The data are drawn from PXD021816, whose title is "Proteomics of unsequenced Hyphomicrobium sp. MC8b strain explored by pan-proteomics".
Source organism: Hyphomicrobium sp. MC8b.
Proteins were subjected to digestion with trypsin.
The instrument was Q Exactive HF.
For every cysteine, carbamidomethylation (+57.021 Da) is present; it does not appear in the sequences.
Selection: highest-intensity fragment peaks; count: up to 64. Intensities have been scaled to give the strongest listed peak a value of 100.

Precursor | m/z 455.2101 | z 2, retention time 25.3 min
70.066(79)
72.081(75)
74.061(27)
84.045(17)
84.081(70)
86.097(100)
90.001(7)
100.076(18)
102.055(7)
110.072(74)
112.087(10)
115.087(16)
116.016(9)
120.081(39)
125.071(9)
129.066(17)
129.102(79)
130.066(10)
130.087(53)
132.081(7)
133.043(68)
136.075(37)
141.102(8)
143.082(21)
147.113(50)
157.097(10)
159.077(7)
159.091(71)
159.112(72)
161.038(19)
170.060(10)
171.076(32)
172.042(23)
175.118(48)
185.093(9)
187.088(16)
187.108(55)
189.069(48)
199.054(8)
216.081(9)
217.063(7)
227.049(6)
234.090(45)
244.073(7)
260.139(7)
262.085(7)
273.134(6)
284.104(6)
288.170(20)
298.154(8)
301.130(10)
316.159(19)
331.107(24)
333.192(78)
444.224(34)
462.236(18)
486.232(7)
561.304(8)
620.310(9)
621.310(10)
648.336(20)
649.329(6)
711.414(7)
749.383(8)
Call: CTSVEWK (prob. 99%)
Theoretical neutral mass: 908.4062 Da
Precursor mass error: -0.6 ppm
Share of listed intensity explained: 46%
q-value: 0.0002
Stretches of unproven order: none
Fragment assignments: 72.081 [immonium V]; 74.061 [immonium T]; 84.045 [immonium E-H2O]; 84.081 [immonium K-NH3]; 102.055 [immonium E]; 129.102 [y1-H2O]; 130.087 [y1-NH3]; 133.043 [a1]; 147.113 [y1]; 159.091 [immonium W]; 234.090 [a2]; 244.073 [b2-H2O]; 262.085 [b2]; 316.159 [y5-NH3^2]; 331.107 [b3-H2O]; 333.192 [y2]; 444.224 [y3-H2O]; 462.236 [y3]; 561.304 [y4]; 648.336 [y5]; 749.383 [y6]